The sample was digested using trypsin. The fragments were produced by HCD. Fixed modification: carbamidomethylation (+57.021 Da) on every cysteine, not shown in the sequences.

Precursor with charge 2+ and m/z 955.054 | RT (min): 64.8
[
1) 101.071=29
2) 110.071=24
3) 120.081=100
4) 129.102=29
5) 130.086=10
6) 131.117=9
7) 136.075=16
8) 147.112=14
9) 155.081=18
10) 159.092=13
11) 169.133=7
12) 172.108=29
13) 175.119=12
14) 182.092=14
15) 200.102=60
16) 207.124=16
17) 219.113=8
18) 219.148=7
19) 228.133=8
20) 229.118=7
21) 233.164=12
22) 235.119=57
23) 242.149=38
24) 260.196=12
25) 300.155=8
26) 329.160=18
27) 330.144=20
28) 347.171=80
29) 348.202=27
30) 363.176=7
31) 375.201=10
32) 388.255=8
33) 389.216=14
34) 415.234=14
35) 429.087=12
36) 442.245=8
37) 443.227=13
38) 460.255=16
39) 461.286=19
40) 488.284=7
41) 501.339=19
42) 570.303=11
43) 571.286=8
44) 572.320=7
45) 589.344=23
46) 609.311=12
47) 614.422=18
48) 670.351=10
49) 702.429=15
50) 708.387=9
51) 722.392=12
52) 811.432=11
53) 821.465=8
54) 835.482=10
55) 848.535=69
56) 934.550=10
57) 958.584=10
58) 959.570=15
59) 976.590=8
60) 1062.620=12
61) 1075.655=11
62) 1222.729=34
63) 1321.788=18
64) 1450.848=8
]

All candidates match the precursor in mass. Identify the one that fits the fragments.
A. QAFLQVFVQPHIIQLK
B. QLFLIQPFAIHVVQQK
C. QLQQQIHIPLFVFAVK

(A)
Tally of matched b and y ions: 13 for A, 3 for B and 2 for C.

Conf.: 0.99
Ion assignments: a1 at 101.071, imm(H) at 110.071, imm(F) at 120.081, y1-H2O at 129.102, y1-NH3 at 130.086, y1 at 147.112, a2 at 172.108, b2-H2O at 182.092, b2 at 200.102, int(PH-CO) at 207.124, int(AF) at 219.113, int(QV) at 228.133, int(PH) at 235.119, int(LQ) at 242.149, y2 at 260.196, b3-H2O at 329.160, b3-NH3 at 330.144, b3 at 347.171, int(PHI) at 348.202, int(QPH) at 363.176, int(QVF) at 375.201, y3 at 388.255, int(FLQ) at 389.216, b4-H2O at 442.245, b4-NH3 at 443.227, b4 at 460.255, int(PHII) at 461.286, int(FLQV) at 488.284, y4 at 501.339, b5-H2O at 570.303, b5-NH3 at 571.286, int(PHIIQ) at 589.344, y5 at 614.422, b6-NH3 at 670.351, int(PHIIQL) at 702.429, y7 at 848.535, y8-NH3 at 959.570, y8 at 976.590, y9 at 1075.655, y10 at 1222.729, y11 at 1321.788